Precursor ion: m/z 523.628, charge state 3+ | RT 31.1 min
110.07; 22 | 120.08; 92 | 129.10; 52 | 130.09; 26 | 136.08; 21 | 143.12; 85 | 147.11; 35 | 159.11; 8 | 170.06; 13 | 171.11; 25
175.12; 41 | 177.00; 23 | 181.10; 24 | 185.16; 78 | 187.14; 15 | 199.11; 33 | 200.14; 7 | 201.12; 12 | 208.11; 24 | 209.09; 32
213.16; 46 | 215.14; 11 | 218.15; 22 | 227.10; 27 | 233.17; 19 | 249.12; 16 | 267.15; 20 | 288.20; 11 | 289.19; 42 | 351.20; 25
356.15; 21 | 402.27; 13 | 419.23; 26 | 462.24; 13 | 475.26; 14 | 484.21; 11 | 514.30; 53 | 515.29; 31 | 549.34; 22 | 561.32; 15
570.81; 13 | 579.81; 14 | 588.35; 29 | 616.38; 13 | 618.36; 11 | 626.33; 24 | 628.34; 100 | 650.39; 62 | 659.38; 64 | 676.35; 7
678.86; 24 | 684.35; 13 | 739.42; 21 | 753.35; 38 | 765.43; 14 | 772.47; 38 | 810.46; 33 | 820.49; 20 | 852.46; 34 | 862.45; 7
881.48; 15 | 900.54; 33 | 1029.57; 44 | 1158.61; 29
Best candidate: VLTPEEQLADK(cam)LR 50% / VLTPEEQLAD(cam)KLR 25%
The doubt is over which residue is modified.
Fragment assignments for the first candidate:
m/z 175.12: y1
m/z 185.16: a2
m/z 213.16: b2
m/z 288.20: y2
m/z 356.15: int PEE
m/z 419.23: y10+++
m/z 484.21: int PEEQ
m/z 515.29: y8++
m/z 570.81: y9-H2O++
m/z 579.81: y9++
m/z 588.35: y4
m/z 628.34: y10++
m/z 659.38: y5
m/z 678.86: y11++
m/z 772.47: y6
m/z 900.54: y7
m/z 1029.57: y8
m/z 1158.61: y9

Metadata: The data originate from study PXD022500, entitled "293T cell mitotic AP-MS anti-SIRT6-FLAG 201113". Sample species: Homo sapiens. Recorded for this sample: strain: HEK293T; material: cells; treatment: paclitaxel (mitotic arrest); time: mitosis; medium: DMEM with 10% fetal bovine serum; extract: anti-FLAG immunoprecipitation, in-gel digest. Proteolytic enzyme: trypsin. The instrument was Q Exactive HF, and the fragmentation method was HCD.